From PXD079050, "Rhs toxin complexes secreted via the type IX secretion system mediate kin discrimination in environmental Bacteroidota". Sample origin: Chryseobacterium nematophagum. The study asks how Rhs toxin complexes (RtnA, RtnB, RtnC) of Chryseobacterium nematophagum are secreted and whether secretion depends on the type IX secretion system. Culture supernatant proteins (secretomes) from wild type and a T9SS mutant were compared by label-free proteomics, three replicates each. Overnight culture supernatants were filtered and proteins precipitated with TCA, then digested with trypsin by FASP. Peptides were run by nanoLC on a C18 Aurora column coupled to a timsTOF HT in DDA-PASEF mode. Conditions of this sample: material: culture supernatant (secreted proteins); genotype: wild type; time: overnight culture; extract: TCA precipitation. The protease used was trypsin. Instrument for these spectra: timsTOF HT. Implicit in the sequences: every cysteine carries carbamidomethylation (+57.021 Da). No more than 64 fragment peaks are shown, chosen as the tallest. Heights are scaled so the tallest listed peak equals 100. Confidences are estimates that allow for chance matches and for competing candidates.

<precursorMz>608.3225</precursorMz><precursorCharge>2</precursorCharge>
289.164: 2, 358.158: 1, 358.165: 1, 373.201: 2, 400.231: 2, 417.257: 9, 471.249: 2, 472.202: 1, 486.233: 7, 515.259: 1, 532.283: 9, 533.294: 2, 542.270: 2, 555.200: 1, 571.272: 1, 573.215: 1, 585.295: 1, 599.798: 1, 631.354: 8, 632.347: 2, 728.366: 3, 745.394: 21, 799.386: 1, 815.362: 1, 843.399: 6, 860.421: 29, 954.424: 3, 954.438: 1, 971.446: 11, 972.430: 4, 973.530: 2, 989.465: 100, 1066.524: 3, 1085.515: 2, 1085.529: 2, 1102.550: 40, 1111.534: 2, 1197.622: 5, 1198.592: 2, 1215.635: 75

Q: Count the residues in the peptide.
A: Number of residues: 10.

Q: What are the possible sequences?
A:
- IIEDNVDKNR | 99%

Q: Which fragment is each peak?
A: y8 989.465; p 1215.635; y9 1102.550; y7 860.421; y6 745.394; y8-H2O 971.446; y4 532.283; y3 417.257; y5 631.354; y8-H2O++ 486.233; y7-NH3 843.399; y8-NH3 972.430; y6-NH3 728.366; y6++ 373.201; y9-NH3 1085.529; b4 471.249; y3-NH3 400.231; y2 289.164; b5 585.295; y4-NH3 515.259; int. IEDN 472.202; b7 799.386; p-NH3++ 599.798